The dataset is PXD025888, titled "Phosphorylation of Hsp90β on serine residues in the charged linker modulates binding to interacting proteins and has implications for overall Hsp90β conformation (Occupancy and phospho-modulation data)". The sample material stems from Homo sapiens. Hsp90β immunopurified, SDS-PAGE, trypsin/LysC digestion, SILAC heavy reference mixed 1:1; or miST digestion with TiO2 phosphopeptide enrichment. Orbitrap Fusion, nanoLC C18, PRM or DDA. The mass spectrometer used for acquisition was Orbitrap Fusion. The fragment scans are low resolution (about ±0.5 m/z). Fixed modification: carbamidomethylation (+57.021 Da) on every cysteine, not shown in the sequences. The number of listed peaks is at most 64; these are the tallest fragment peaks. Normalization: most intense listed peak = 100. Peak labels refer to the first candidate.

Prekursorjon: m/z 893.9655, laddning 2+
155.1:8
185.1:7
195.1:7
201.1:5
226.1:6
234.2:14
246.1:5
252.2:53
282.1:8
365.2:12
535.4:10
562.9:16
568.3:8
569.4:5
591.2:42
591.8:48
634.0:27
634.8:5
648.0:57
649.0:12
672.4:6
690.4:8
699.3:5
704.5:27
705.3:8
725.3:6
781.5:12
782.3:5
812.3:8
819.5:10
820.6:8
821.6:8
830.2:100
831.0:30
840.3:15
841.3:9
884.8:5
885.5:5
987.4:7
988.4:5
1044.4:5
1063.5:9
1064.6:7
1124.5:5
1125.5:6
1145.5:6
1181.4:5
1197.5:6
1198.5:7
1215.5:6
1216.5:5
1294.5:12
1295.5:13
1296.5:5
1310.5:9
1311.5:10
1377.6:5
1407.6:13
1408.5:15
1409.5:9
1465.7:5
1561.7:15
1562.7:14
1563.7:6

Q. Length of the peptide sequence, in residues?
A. Residue count: 17.

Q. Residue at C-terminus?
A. K, that is, lysine.

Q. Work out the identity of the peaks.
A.
m/z 155.1: y1
m/z 252.2: y2
m/z 365.2: y3
m/z 535.4: y5
m/z 672.4: y6
m/z 819.5: y7
m/z 1063.5: y9
m/z 1377.6: y12
m/z 1561.7: y14
m/z 781.5: y14^2+
m/z 830.2: y15^2+
m/z 226.1: b3
m/z 234.2: y2-H2O
m/z 1064.6: y9 M+1
m/z 1562.7: y14 M+1

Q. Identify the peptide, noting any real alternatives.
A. GAPPSSNIEDFHGLLPK[+8.0142]
Estimated probability: 0.99